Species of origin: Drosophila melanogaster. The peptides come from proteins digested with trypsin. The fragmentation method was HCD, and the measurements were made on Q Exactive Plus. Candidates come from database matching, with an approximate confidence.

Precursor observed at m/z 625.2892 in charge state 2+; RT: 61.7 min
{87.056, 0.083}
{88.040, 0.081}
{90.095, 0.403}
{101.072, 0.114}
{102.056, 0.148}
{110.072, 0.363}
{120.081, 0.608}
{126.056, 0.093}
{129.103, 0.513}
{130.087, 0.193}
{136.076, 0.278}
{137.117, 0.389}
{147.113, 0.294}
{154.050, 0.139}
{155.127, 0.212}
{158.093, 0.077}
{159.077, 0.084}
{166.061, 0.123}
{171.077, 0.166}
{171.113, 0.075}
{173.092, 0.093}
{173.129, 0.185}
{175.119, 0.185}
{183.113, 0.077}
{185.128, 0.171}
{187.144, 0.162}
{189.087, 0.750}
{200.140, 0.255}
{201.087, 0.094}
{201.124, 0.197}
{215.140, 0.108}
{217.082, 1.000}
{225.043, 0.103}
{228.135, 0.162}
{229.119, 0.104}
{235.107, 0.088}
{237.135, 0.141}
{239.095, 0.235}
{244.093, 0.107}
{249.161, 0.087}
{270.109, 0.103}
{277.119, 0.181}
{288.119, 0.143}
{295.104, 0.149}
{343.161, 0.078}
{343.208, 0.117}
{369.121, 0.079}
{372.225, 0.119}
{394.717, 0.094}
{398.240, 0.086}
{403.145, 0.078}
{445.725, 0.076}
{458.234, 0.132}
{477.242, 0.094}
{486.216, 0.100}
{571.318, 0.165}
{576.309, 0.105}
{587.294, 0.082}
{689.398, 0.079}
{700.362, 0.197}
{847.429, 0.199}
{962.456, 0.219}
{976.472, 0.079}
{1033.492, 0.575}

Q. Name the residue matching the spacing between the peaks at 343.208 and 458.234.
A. That is a gap of 115.026, so it matches aspartate (D) (residue mass 115.027).

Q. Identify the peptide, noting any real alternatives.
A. SEADFEIDTSK[Label:13C(6)15N(2)]
Match probability: 99%

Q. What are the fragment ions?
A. b2+ 217.082, a2+ 189.087, immonium F 120.081, y9+ 1033.492, y1-H2O+ 137.117, y8+ 962.456, y1+ 155.127, y7+ 847.429, y6+ 700.362, y5+ 571.318, immonium E 102.056, b3+ 288.119, y4+ 458.234, y3+ 343.208, b3-H2O+ 270.109, immonium D 88.040, b4+ 403.145

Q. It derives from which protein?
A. Lysine--tRNA ligase (Aats-lys-RC, G7H7Z0), residues 181 to 191; the same sequence is also encoded elsewhere (other genes: 1).

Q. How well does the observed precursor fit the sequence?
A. The m/z calculates to 625.2873, so the error is +3.0 ppm.

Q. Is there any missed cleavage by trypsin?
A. It has none.

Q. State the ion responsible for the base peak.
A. That's b2+ at m/z 217.082, in other words the first 2 residues (SE), charge 1+.